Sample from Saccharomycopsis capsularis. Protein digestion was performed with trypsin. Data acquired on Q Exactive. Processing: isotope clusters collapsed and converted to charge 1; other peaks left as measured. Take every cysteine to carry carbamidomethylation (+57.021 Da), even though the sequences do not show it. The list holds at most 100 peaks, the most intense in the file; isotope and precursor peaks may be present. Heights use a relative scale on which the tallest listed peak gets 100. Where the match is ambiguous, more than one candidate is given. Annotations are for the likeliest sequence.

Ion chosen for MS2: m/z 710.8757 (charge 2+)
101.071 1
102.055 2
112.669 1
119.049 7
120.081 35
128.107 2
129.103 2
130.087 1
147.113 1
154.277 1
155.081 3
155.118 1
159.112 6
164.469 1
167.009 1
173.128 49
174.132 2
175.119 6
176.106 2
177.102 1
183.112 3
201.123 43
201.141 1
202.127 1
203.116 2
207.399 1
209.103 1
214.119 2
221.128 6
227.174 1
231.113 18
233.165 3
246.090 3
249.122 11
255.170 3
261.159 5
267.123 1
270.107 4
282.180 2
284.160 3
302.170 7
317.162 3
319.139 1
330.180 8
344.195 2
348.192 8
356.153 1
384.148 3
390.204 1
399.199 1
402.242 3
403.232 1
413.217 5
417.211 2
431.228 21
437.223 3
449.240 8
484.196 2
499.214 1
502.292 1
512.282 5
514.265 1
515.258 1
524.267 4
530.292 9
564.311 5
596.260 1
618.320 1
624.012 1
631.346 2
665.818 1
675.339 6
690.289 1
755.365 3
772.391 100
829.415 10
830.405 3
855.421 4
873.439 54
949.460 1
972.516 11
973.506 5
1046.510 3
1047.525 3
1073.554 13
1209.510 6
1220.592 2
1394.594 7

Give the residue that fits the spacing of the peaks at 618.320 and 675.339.
Gap: 57.019 | Match: glycine (G) | Residue mass: 57.021

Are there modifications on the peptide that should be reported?
Modifications to report: none.

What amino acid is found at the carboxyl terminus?
That is arginine (R).

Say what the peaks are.
175.12 → y1 +R
402.24 → y3 +QV
618.32 → y5 +SE
675.34 → y6 +G
772.39 → y7 +P
873.44 → y8 +T
437.22 → y8++
972.52 → y9 +V
1073.55 → y10 +T
201.12 → b2 +SI
348.19 → b3 +F
449.24 → b4 +T
514.27 → y4-NH3
755.37 → y7-NH3
855.42 → y8-H2O
183.11 → b2-H2O
330.18 → b3-H2O
431.23 → b4-H2O
530.29 → b5-H2O
631.35 → b6-H2O
173.13 → a2
155.08 → int(PG)
221.13 → int(FT-CO)
231.11 → int(FT-H2O)
233.17 → int(IF-CO)
249.12 → int(FT)
261.16 → int(IF)
284.16 → int(TVT-H2O)
302.17 → int(TVT)
499.21 → int(PGSEQ)
101.07 → imm. Q
102.06 → imm. E
120.08 → imm. F
174.13 → a2 isotope
202.13 → b2 isotope

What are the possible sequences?
SIFTVTPGSEQVR (confidence 99%)

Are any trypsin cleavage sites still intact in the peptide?
No.

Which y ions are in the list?
y1, y3, y5, y6, y7, y8, y9 and y10.